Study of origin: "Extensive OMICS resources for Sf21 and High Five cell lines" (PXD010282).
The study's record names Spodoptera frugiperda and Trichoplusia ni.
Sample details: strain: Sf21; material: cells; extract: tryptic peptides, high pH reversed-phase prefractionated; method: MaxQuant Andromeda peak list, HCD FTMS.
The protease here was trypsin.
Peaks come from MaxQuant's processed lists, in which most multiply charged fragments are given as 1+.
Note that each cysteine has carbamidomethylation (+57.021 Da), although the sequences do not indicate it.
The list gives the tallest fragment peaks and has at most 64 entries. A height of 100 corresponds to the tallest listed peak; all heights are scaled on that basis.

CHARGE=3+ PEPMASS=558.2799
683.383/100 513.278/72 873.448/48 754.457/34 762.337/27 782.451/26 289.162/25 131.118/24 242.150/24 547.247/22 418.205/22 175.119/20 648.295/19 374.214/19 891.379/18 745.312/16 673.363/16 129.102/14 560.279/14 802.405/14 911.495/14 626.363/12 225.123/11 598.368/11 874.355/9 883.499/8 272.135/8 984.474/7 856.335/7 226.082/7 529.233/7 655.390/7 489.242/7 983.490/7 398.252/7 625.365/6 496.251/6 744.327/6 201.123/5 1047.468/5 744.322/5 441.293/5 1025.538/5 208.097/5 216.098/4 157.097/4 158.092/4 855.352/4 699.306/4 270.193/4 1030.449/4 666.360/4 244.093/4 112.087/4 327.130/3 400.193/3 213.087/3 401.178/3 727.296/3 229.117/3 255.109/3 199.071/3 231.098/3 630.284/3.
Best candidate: RLQDIGVENTEENR
P(correct): 0.99
Modifications: none; Formula: C67H113N23O27; Calculated monoisotopic mass: 1671.8176 Da; Share of listed intensity explained: 73%; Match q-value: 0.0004; Observed mass: 1671.818 Da
Fragment matches:
- 175.119: y1+ +R
- 289.162: y2+ +N
- 418.205: y3+ +E
- 547.247: y4+ +E
- 648.295: y5+ +T
- 762.337: y6+ +N
- 891.379: y7+ +E
- 1047.468: y9+ +GV
- 270.193: b2+ +RL
- 398.252: b3+ +Q
- 513.278: b4+ +D
- 626.363: b5+ +I
- 683.383: b6+ +G
- 782.451: b7+ +V
- 911.495: b8+ +E
- 1025.538: b9+ +N
- 158.092: y1-NH3+
- 272.135: y2-NH3+
- 400.193: y3-H2O+
- 401.178: y3-NH3+
- 529.233: y4-H2O+
- 630.284: y5-H2O+
- 744.327: y6-H2O+
- 745.312: y6-NH3+
- 874.355: y7-NH3+
- 1030.449: y9-NH3+
- 496.251: b4-NH3+
- 666.360: b6-NH3+
- 598.368: a5+
- 655.390: a6+
- 754.457: a7+
- 883.499: a8+
- 129.102: int(GV-CO)
- 157.097: int(GV)
- 201.123: int(DI-CO)
- 213.087: int(TE-H2O)
- 216.098: int(NT)
- 229.117: int(DI)
- 231.098: int(TE)
- 242.150: int(LQ)
- 244.093: int(QD)
- 112.087: imm(R-NH3)